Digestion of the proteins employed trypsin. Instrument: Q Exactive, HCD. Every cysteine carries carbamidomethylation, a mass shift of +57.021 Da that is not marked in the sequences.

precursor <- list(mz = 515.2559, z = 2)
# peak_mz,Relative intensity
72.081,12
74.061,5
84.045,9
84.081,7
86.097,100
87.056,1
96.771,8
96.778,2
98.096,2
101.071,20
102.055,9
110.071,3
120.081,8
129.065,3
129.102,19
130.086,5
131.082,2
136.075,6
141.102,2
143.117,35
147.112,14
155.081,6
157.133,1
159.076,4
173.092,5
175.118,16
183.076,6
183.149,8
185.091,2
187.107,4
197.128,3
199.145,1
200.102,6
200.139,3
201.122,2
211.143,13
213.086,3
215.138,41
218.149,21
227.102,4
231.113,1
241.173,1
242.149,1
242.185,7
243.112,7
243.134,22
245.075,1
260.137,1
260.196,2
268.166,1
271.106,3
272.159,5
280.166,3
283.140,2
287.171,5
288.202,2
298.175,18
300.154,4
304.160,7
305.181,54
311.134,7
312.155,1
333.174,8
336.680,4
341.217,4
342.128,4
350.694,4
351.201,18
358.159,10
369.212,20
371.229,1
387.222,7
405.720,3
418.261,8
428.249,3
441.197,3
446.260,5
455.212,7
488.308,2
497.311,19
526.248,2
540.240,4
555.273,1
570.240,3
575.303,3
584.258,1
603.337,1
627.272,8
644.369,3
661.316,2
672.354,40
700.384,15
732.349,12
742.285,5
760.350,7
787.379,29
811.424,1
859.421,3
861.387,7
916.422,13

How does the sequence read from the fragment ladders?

With a charge of 2+, the precursor at m/z 515.2559 amounts to 1028.497 Da as a neutral molecule.

From the C-terminus, the y series, with water plus one proton (19.018) as its origin:
y1 147.112: +128.094 = K
y2 218.149: +71.037 = A
y3 333.174: +115.025 = D
y4 446.260: +113.086 = L/I
y5 575.303: +129.043 = E
y6 672.354: +97.051 = P
y7 787.379: +115.025 = D
y8 916.422: +129.043 = E
Remainder from the last y ion to MH+: 113.08 = L/I

The b series goes from the N-terminus, and its starting value is a proton (1.007):
b2 243.134: +242.127 = tentatively E + L/I, or K + N, order unknown
b3 358.159: +115.025 = D
b4 455.212: +97.053 = P
b5 584.258: +129.046 = E

Spectrum assigned to IEDPEIDAK (calc. 1028.503 Da). These steps cannot tell L from I.

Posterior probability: 99%
Explained peaks:
m/z 147.112: y1
m/z 218.149: y2
m/z 333.174: y3
m/z 446.260: y4
m/z 575.303: y5
m/z 672.354: y6
m/z 336.680: y6 2+
m/z 787.379: y7
m/z 916.422: y8
m/z 243.134: b2
m/z 358.159: b3
m/z 455.212: b4
m/z 584.258: b5
m/z 129.102: y1-H2O
m/z 130.086: y1-NH3
m/z 200.139: y2-H2O
m/z 201.122: y2-NH3
m/z 428.249: y4-H2O
m/z 215.138: a2
m/z 300.154: int(IDA)
m/z 342.128: int(EDP)
m/z 526.248: int(PEIDA)
m/z 84.045: imm. E-H2O
m/z 84.081: imm. K-NH3
m/z 86.097: imm. L/I
m/z 102.055: imm. E